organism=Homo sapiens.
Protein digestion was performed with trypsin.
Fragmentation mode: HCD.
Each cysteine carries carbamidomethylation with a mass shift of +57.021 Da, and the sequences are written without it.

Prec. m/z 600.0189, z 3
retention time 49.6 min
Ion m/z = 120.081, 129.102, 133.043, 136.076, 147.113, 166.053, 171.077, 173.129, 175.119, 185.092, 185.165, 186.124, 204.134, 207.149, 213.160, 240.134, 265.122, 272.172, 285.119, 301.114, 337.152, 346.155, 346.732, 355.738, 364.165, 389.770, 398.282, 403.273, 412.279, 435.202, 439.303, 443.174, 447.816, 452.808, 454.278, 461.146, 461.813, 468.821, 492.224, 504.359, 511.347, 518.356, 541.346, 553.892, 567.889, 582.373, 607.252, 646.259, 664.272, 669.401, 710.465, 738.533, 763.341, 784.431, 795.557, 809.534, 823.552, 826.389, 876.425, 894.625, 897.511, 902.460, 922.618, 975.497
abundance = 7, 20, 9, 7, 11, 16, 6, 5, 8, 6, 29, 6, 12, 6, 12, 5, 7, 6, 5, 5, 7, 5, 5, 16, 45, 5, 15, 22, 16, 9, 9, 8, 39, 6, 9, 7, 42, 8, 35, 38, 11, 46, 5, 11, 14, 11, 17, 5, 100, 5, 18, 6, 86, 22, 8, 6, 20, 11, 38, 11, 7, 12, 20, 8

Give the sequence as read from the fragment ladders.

The precursor sits at m/z 600.0189 with charge 3+, so the neutral mass is 1797.035 Da.

Reading the y ions from the C-terminus, with water plus a proton (19.018) as the start:
y1 147.113: +128.095 = K
y2 204.134: +57.021 = G
y3 364.165: +160.031 = C(+57.02)
y4 435.202: +71.037 = A
y5 492.224: +57.022 = G
y6 607.252: +115.028 = D
y7 664.272: +57.020 = G
y8 763.341: +99.069 = V
y9 876.425: +113.084 = L/I
y10 975.497: +99.072 = V
Intact peptide (MH+) less the final y ion: 822.55 = a gap, not read here

Series: b; read from: N-terminus; start: a proton (1.007):
b2 185.092: +184.085 = possibly P + S (order not shown)
b4 454.278: +269.186 = possibly L/I + R (order not shown)
b5 582.373: +128.095 = K
b6 710.465: +128.092 = K
b7 823.552: +113.087 = L/I
b8 922.618: +99.066 = V

Reading, N- to C-terminus: [184.085 Da][269.186 Da]KKLVLVGDGACGK (unresolved stretches are given as masses). Mass does not tell L from I, so L stands for either.

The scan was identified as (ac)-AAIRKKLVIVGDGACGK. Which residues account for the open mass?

The gap of 184.085 is (ac)-AA, calculated 184.085.
The gap of 269.186 is IR, calculated 269.185.
Peptide mass: 1797.029 Da (calculated).

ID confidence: 99%
Fragment annotation:
* 129.10 = y1-H2O
* 133.04 = imm(C(cam))
* 147.11 = y1
* 185.09 = b2
* 185.17 = int LV-CO
* 186.12 = y2-H2O
* 204.13 = y2
* 213.16 = int LV
* 301.11 = int GDGA
* 346.16 = y3-H2O
* 346.73 = b6-H2O^2+
* 355.74 = b6^2+
* 364.17 = y3
* 403.27 = b7-H2O^2+
* 412.28 = b7^2+
* 435.20 = y4
* 452.81 = b8-H2O^2+
* 454.28 = b4
* 461.81 = b8^2+
* 492.22 = y5
* 518.36 = b9^2+
* 567.89 = b10^2+
* 582.37 = b5
* 607.25 = y6
* 646.26 = y7-H2O
* 664.27 = y7
* 710.47 = b6
* 763.34 = y8
* 795.56 = a7
* 823.55 = b7
* 876.43 = y9
* 894.63 = a8
* 922.62 = b8
* 975.50 = y10